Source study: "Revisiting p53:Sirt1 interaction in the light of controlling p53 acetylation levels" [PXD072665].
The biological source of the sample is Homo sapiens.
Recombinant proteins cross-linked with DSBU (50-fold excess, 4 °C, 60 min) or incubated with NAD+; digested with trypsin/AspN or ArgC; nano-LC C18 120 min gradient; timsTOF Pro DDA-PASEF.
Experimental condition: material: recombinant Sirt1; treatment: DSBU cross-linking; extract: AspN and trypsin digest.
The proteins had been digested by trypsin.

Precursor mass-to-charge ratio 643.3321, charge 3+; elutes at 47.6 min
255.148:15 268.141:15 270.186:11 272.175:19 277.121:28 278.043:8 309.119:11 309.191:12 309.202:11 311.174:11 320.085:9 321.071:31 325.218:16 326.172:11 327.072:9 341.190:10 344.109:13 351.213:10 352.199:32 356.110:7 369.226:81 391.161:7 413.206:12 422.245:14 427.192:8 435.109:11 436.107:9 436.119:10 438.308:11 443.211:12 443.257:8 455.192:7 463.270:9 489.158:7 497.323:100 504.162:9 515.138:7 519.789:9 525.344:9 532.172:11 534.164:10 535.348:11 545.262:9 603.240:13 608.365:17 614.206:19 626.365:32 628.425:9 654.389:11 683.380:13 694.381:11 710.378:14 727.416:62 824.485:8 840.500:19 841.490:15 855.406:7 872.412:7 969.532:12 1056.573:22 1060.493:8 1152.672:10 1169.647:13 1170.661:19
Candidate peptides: {"C[Carbamidomethyl]C[Carbamidomethyl]NPVKLSEITEKPPR": "near certain, 99%"}
Modifications: carbamidomethylation on C1 and carbamidomethylation on C2; Molecular formula: C81H138N24O26S2; Monoisotopic mass: 1926.9656 Da; Precursor error: +4.6 ppm; Bond coverage: 12 of 15; From protein: NAD-dependent protein deacetylase sirtuin-1 (SIRT1, Q96EB6); Residues: 501-516; Organism: Homo sapiens; Observed mass: 1926.974 Da; Peptide ends: one end was not made by the enzyme
Fragment assignments:
255.148:15(y2-NH3) 268.141:15(unknown) 270.186:11(unknown) 272.175:19(y2) 277.121:28(unknown) 278.043:8(unknown) 309.119:11(unknown) 309.191:12(unknown) 309.202:11(unknown) 311.174:11(int. NPV) 320.085:9(unknown) 321.071:31(b2) 325.218:16(unknown) 326.172:11(unknown) 327.072:9(unknown) 341.190:10(unknown) 344.109:13(unknown) 351.213:10(y3-H2O) 352.199:32(y3-NH3) 356.110:7(unknown) 369.226:81(y3) 391.161:7(unknown) 413.206:12(unknown) 422.245:14(unknown) 427.192:8(unknown) 435.109:11(b3) 436.107:9(unknown) 436.119:10(unknown) 438.308:11(int. PVKL) 443.211:12(unknown) 443.257:8(unknown) 455.192:7(unknown) 463.270:9(unknown) 489.158:7(unknown) 497.323:100(y4) 504.162:9(unknown) 515.138:7(b4-NH3) 519.789:9(y9-H2O^2+) 525.344:9(int. PVKLS) 532.172:11(b4) 534.164:10(unknown) 535.348:11(unknown) 545.262:9(unknown) 603.240:13(unknown) 608.365:17(unknown) 614.206:19(b5-NH3) 626.365:32(y5) 628.425:9(unknown) 654.389:11(int. PVKLSE) 683.380:13(unknown) 694.381:11(unknown) 710.378:14(y6-NH3) 727.416:62(y6) 824.485:8(unknown) 840.500:19(y7) 841.490:15(unknown) 855.406:7(unknown) 872.412:7(b7) 969.532:12(y8) 1056.573:22(y9) 1060.493:8(unknown) 1152.672:10(unknown) 1169.647:13(y10) 1170.661:19(y10 isotope)